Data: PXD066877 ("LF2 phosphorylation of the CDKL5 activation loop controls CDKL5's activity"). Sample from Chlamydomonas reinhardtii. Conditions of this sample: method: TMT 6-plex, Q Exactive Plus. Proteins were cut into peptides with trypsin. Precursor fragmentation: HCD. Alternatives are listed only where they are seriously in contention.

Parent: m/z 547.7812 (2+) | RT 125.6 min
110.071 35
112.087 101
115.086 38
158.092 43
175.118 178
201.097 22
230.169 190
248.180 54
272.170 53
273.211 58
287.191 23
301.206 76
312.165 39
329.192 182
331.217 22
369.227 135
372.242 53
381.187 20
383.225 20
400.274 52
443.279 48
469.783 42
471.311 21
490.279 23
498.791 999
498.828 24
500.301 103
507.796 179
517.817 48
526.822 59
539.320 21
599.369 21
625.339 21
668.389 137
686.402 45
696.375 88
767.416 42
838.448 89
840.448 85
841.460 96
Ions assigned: 112.087 [immonium R-NH3]; 158.092 [y1-NH3]; 175.118 [y1]; 230.169 [cleaved tag]; 273.211 [a1]; 301.206 [b1]; 312.165 [y3-NH3]; 329.192 [y3]; 372.242 [b2]; 443.279 [b3]; 498.791 [precursor-H3PO4++]; 500.301 [b4]; 599.369 [b5]; 625.339 [y7-H3PO4]; 668.389 [b6-H3PO4]; 696.375 [y8-H3PO4]
What it could be:
- (+229.16)-AAAGVS(+79.97)PGR 99%
Modified residues: a TMT 6/10/11-plex tag on the N-terminus and phosphorylation on S6; Formula: C40[13C]4H77N13[15N]O16P; Intensity explained: 65%; Cleavages seen: 7 of 8; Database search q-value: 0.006; Measured neutral mass: 1093.548 Da; Order taken from the database: P7-G8